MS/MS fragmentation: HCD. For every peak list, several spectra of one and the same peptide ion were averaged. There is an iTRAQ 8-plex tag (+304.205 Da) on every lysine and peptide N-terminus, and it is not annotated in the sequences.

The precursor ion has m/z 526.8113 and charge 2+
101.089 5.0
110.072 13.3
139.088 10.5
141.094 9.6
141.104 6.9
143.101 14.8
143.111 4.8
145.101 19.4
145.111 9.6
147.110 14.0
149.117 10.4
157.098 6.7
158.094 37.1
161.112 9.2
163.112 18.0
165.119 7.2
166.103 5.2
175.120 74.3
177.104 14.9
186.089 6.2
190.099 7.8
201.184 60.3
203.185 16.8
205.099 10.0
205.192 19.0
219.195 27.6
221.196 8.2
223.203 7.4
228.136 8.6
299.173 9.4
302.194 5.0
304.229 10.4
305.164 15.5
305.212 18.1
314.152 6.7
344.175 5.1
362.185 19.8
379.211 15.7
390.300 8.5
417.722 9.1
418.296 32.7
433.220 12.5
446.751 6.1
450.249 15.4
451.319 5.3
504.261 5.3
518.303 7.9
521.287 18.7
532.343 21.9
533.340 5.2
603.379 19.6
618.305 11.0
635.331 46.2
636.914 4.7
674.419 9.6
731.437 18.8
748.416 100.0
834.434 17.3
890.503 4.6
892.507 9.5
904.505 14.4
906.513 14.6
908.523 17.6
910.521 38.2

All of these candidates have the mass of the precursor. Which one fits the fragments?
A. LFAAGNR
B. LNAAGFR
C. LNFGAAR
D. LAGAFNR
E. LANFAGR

B, sequence LNAAGFR.

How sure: 99%
Peak assignments: 158.094 = y1-NH3, 175.120 = y1, 305.164 = y2-NH3, 305.212 = tag ion, 314.152 = internal-NAAG, 362.185 = y3-NH3, 379.211 = y3, 390.300 = a1, 418.296 = b1, 433.220 = y4-NH3, 450.249 = y4, 504.261 = y5-NH3, 518.303 = precursor-NH3++, 521.287 = y5, 532.343 = b2, 533.340 = b2 M+1, 603.379 = b3, 618.305 = y6-NH3, 635.331 = y6, 674.419 = b4, 731.437 = b5